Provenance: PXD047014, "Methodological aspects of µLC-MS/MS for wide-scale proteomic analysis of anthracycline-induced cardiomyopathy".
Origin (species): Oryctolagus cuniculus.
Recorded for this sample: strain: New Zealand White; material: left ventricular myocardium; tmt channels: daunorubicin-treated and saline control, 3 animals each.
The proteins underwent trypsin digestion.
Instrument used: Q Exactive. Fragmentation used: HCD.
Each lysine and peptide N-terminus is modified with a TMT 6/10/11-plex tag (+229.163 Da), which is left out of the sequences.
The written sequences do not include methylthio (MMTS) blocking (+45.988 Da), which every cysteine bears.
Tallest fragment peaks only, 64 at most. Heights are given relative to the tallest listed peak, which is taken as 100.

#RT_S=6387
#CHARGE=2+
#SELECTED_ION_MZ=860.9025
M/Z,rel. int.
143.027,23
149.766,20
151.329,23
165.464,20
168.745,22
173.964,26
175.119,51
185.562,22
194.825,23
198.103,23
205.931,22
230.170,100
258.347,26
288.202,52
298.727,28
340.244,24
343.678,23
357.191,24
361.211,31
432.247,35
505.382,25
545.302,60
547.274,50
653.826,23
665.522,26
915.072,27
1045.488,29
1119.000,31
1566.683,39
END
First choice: MADEAGGEADQELR [very strong]
Mods: only the fixed ones
Precursor error: -1.9 ppm
Share of listed intensity explained: 44%
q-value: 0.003
Species: Oryctolagus cuniculus
Measured neutral mass: 1719.790 Da
Stretches of unproven order: A5-D10, Q11-E12
Ion assignments: 175.12 -> y1 | 230.17 -> tag ion | 288.20 -> y2 | 361.21 -> b1 | 432.25 -> b2 | 545.30 -> y4 | 547.27 -> b3 | 1045.49 -> y10